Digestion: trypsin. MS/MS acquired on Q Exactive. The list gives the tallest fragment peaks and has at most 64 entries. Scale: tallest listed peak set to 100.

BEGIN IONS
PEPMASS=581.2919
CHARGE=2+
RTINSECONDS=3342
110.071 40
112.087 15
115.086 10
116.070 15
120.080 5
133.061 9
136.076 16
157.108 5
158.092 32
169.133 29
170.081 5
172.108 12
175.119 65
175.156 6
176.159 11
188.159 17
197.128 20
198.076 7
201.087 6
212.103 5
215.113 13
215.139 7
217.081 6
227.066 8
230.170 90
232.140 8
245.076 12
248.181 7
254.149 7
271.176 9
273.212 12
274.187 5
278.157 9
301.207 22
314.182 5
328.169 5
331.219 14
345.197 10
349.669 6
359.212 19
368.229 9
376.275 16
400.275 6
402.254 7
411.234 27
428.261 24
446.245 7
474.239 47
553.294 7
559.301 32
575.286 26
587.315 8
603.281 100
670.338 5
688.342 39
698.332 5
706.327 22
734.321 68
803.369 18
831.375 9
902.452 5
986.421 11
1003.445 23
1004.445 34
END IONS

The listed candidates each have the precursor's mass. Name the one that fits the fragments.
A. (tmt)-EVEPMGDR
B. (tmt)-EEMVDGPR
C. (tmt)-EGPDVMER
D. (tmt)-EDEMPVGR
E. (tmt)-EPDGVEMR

(tmt)-EDEMPVGR, labeled D.

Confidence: confident, 99%
Annotated peaks: {"immonium R-NH3": 112.087, "y1-H2O": 157.108, "y1-NH3": 158.092, "int PV-CO": 169.133, "y1": 175.119, "int PV": 197.128, "y2-NH3": 215.113, "int DE-CO": 217.081, "int DE-H2O": 227.066, "cleaved tag": 230.170, "y2": 232.140, "int DE": 245.076, "int PVG": 254.149, "y3-NH3": 314.182, "int MPV": 328.169, "a1": 331.219, "b1": 359.212, "y4-NH3": 411.234, "y4": 428.261, "a2": 446.245, "b2": 474.239, "y5": 559.301, "a3": 575.286, "b3": 603.281, "y6-H2O": 670.338, "y6": 688.342, "a4": 706.327, "b4": 734.321, "y7": 803.369, "b5": 831.375}